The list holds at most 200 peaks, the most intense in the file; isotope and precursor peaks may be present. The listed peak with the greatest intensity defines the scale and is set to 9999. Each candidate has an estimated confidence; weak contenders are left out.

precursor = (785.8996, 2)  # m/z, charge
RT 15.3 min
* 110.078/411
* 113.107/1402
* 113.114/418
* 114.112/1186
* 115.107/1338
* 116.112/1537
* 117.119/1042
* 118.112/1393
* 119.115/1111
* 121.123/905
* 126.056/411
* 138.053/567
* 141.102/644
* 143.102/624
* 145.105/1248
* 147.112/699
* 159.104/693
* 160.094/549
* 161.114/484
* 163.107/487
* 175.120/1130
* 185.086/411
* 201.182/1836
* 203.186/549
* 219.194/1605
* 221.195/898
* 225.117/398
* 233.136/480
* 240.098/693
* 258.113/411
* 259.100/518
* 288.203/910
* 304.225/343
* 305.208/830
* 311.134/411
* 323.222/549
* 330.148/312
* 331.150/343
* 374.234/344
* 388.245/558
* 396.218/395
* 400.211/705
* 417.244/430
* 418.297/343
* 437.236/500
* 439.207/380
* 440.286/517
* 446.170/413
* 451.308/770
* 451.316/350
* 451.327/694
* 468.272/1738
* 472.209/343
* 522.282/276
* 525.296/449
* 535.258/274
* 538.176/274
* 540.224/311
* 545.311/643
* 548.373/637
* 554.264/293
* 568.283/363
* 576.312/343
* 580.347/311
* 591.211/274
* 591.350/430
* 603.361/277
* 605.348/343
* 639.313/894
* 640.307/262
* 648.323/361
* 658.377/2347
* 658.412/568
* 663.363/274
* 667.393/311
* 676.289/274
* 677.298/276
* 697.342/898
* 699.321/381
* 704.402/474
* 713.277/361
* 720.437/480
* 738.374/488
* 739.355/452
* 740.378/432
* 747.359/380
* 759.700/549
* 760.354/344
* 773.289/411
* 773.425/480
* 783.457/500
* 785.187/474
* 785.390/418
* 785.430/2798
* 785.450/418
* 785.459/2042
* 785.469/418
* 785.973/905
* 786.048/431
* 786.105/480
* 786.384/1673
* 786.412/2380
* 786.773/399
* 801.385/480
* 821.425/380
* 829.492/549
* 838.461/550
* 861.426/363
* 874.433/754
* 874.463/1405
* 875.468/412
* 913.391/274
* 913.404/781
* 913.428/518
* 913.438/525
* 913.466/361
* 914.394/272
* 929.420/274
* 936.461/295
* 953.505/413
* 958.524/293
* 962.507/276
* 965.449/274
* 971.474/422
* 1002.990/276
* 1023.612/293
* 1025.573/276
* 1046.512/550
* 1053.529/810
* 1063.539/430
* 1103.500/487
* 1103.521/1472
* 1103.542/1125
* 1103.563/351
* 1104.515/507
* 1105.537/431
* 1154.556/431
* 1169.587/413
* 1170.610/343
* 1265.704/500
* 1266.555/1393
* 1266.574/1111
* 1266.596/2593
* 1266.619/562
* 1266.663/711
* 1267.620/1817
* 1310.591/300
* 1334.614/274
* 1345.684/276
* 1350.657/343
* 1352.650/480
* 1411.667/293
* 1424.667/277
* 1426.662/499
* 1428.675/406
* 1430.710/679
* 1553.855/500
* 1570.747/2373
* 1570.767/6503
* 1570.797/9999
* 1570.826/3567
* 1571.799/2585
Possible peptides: {"[iTRAQ8plex]-YGGDTDLQLER": "very strong, 98%"}
Chemical formula: C60[13C]7H107N18[15N]O24
Calculated monoisotopic mass: 1569.7942 Da
Matched intensity: 28%
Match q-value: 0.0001
From protein: Tubulin beta chain (Ahy_B02g060954, A0A445AJN6)
Location: 36-46
Taxon: Arachis hypogaea
Precursor neutral mass: 1569.785 Da
Peak assignments: 175.120 y1, 417.244 y3, 545.311 y4, 658.377 y5, 773.425 y6, 874.463 y7, 1046.512 y9, 1103.542 y10, 468.272 b1, 525.296 b2, 697.342 b4, 913.428 b6, 1154.556 b8, 971.474 y8-H2O, 440.286 a1, 1570.797 p, 113.107 reporter ion, 113.114 reporter ion, 114.112 reporter ion, 115.107 reporter ion, 116.112 reporter ion, 117.119 reporter ion, 118.112 reporter ion, 119.115 reporter ion, 875.468 y7 M+1, 1571.799 p M+1

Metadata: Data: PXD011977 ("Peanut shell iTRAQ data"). This sample is of Arachis hypogaea origin. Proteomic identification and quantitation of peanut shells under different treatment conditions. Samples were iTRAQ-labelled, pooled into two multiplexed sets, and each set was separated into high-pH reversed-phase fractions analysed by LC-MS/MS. Proteins were proteolysed with trypsin. The instrument in this experiment was TripleTOF 5600.